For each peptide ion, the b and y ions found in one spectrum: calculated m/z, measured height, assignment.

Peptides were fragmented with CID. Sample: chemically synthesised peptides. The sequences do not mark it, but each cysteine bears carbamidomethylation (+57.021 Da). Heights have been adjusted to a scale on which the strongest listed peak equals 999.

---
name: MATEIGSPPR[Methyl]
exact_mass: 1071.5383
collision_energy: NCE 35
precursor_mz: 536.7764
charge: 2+
mz: [203.085, 286.187, 304.133, 383.240, 433.175, 435.738, 470.272, 471.256, 527.294, 546.259, 603.281, 640.378, 690.313, 769.420, 870.468]
intensity: [20, 20, 20, 270, 90, 90, 160, 30, 999, 100, 80, 150, 130, 50, 40]
ion: ["b2", "y2", "b3", "y3", "b4", "y8^2", "y4", "y9^2", "y5", "b5", "b6", "y6", "b7", "y7", "y8"]

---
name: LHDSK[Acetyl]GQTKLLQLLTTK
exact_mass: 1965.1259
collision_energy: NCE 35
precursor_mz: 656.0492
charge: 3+
mz: [227.108, 248.160, 251.150, 288.192, 340.672, 349.208, 366.177, 453.209, 455.225, 462.292, 465.305, 519.272, 529.353, 575.376, 579.876, 623.315, 632.356, 643.906, 672.417, 680.336, 696.386, 703.435, 752.928, 757.469, 800.985, 808.395, 809.470, 816.519, 858.499, 859.994, 909.442, 910.517, 927.028, 929.603, 1037.537]
intensity: [20, 20, 130, 10, 10, 40, 40, 10, 20, 30, 20, 20, 50, 70, 230, 60, 60, 260, 50, 30, 40, 50, 30, 60, 120, 30, 80, 80, 999, 230, 70, 50, 170, 80, 10]
ion: ["b4^2", "y2", "b2", "y5^2", "b6^2", "y3", "b3", "b4", "b8^2", "y4", "y8^2", "b9^2", "y9^2", "y5", "y10^2", "b5", "b11^2", "y11^2", "y12^2", "b6", "b12^2", "y6", "b13^2", "y13^2", "y14^2", "b7", "b14^2", "y7", "y15^2", "b15^2", "b8", "b16^2", "y16^2", "y8", "b9"]

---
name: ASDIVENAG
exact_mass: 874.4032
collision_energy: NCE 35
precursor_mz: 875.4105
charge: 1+
mz: [387.187, 390.162, 486.256, 489.230, 615.298, 717.341, 729.341, 800.378]
intensity: [10, 20, 100, 40, 150, 10, 170, 999]
ion: ["b4", "y4", "b5", "y5", "b6", "y7", "b7", "b8"]

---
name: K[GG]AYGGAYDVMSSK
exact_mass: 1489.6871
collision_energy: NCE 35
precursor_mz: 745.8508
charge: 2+
mz: [234.145, 314.182, 321.177, 452.217, 477.246, 534.267, 551.286, 591.289, 662.326, 666.313, 825.389, 829.376, 900.413, 940.416, 957.435, 1014.456, 1039.484, 1170.525, 1177.519, 1248.557, 1257.557, 1344.589]
intensity: [20, 240, 90, 150, 440, 110, 190, 50, 110, 120, 80, 180, 90, 130, 270, 839, 110, 120, 999, 100, 40, 30]
ion: ["y2", "b2", "y3", "y4", "b3", "b4", "y5", "b5", "b6", "y6", "b7", "y7", "y8", "b8", "y9", "y10", "b9", "b10", "y11", "y12", "b11", "b12"]

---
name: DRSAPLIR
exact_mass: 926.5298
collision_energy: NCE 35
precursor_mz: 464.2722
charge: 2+
mz: [175.119, 272.135, 406.759, 430.204, 498.340, 569.377, 640.341, 656.409, 753.425]
intensity: [70, 30, 999, 10, 100, 140, 80, 110, 100]
ion: ["y1", "b2", "y7^2", "b4", "y4", "y5", "b6", "y6", "b7"]

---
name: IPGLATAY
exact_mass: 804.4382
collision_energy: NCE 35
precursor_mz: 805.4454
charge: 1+
mz: [268.166, 354.166, 381.250, 425.203, 452.287, 553.334, 595.309, 624.372, 692.361]
intensity: [150, 20, 90, 50, 280, 140, 30, 999, 450]
ion: ["b3", "y3", "b4", "y4", "b5", "b6", "y6", "b7", "y7"]

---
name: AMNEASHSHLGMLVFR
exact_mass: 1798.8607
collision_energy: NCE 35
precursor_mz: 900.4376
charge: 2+
mz: [322.187, 421.256, 446.170, 486.776, 517.208, 530.292, 534.340, 568.251, 598.821, 604.240, 633.771, 642.338, 665.380, 677.856, 690.313, 722.402, 739.848, 741.298, 742.377, 799.399, 813.382, 828.331, 835.486, 864.919, 965.389, 972.545, 1059.577, 1078.474, 1135.495, 1196.636, 1266.535, 1283.668, 1354.705, 1379.620, 1478.688, 1483.747, 1597.790, 1625.756]
intensity: [100, 128, 57, 29, 57, 14, 171, 43, 114, 43, 114, 185, 128, 371, 71, 885, 57, 228, 185, 457, 43, 314, 514, 71, 228, 728, 999, 485, 71, 571, 185, 457, 185, 171, 171, 29, 29, 114]
ion: ["y2", "y3", "b4", "y8^2", "b5", "y9^2", "y4", "b11^2", "y10^2", "b6", "b12^2", "y11^2", "y5", "y12^2", "b13^2", "y6", "b14^2", "b7", "y13^2", "y14^2", "b15^2", "b8", "y7", "y15^2", "b9", "y8", "y9", "b10", "b11", "y10", "b12", "y11", "y12", "b13", "b14", "y13", "y14", "b15"]

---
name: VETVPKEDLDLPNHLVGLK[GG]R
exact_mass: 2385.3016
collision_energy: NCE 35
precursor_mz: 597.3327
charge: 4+
mz: [229.118, 383.228, 420.923, 429.234, 496.960, 563.785, 567.633, 574.338, 578.316, 587.362, 630.880, 653.365, 686.431, 688.394, 720.071, 744.936, 763.085, 898.452, 979.545]
intensity: [60, 30, 20, 10, 20, 10, 20, 130, 10, 30, 90, 330, 100, 80, 999, 20, 100, 20, 20]
ion: ["b2", "y9^3", "y10^3", "b4", "y12^3", "b10^2", "b15^3", "y9^2", "y14^3", "y4", "y10^2", "y16^3", "y5", "y11^2", "y18^3", "y12^2", "y19^3", "b8", "y16^2"]

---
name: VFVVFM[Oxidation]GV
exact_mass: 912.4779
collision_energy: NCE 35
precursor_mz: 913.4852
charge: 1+
mz: [322.143, 346.213, 445.281, 469.212, 568.280, 592.349, 667.348, 739.385, 796.406, 814.417]
intensity: [70, 160, 130, 450, 280, 360, 230, 999, 989, 130]
ion: ["y3", "b3", "b4", "y4", "y5", "b5", "y6", "b6", "b7", "y7"]

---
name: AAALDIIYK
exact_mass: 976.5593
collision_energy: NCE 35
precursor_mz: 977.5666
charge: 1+
mz: [310.176, 327.203, 423.260, 442.230, 536.344, 555.314, 651.371, 668.398, 764.455, 831.461, 835.492, 906.529]
intensity: [80, 80, 280, 450, 380, 999, 180, 490, 120, 220, 130, 20]
ion: ["y2", "b4", "y3", "b5", "y4", "b6", "y5", "b7", "y6", "b8", "y7", "y8"]

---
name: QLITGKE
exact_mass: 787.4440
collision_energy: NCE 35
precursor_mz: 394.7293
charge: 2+
mz: [148.060, 242.150, 274.158, 276.155, 333.177, 434.225, 547.309]
intensity: [182, 182, 182, 91, 818, 999, 272]
ion: ["y1", "b2", "y5^2", "y2", "y3", "y4", "y5"]